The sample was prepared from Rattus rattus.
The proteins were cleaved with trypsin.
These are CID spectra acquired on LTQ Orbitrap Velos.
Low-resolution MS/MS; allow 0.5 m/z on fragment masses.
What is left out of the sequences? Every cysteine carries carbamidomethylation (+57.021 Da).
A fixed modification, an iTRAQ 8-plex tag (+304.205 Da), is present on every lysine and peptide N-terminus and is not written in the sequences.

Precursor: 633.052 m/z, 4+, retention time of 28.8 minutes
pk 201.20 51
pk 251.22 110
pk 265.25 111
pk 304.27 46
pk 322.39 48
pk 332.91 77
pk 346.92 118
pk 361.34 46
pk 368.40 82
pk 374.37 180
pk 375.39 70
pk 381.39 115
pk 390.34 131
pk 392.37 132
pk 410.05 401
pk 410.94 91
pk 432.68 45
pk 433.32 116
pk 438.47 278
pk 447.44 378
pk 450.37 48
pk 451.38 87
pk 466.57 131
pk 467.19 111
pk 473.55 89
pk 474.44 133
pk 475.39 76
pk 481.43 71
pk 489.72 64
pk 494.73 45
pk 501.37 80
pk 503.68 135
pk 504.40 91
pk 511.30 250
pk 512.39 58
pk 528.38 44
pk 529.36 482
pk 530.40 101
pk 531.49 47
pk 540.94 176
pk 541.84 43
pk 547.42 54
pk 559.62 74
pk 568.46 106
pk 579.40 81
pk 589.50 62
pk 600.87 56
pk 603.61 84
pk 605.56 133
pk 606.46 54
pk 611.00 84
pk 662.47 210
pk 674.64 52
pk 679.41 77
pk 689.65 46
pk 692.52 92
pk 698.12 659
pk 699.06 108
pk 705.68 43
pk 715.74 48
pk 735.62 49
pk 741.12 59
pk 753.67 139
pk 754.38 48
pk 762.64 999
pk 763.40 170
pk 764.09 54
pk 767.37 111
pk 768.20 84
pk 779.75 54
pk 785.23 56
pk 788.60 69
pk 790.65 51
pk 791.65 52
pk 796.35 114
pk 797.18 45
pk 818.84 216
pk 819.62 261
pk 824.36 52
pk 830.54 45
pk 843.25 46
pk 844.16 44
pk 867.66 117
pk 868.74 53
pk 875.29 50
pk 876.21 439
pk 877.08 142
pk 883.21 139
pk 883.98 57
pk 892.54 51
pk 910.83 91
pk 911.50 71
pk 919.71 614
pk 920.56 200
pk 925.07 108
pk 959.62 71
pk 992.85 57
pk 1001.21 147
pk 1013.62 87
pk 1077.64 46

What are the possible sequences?
SHYSNIEANESEEERQFR (confidence 99%)

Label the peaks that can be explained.
y12^2 (762.64), y11^2 (698.12), y15^2 (919.71), b2 (529.36), y14^2 (876.21), b5^2 (447.44), b2-H2O (511.30), y13^2 (818.84), y10^2 (662.47), y16^2 (1001.21), b6^2 (503.68), y9^2 (605.56), b1 (392.37), b4^2 (390.34), b3^2 (346.92), b2^2 (265.25), b7^2 (568.46), b2 isotope (530.40), b3 (692.52), y5^2 (368.40), a2 (501.37), b2-H2O isotope (512.39), y3 (450.37)

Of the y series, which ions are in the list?
y3, y5, y9, y10, y11, y12, y13, y14, y15 and y16.

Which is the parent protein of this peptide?
Calpain small subunit 1 (Capns1, Q64537, Rattus norvegicus), residues 87 to 104 (shared; other genes: 1).

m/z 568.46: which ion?
m/z 568.46 is labelled b7^2, which refers to the first 7 residues (SHYSNIE), charge 2+.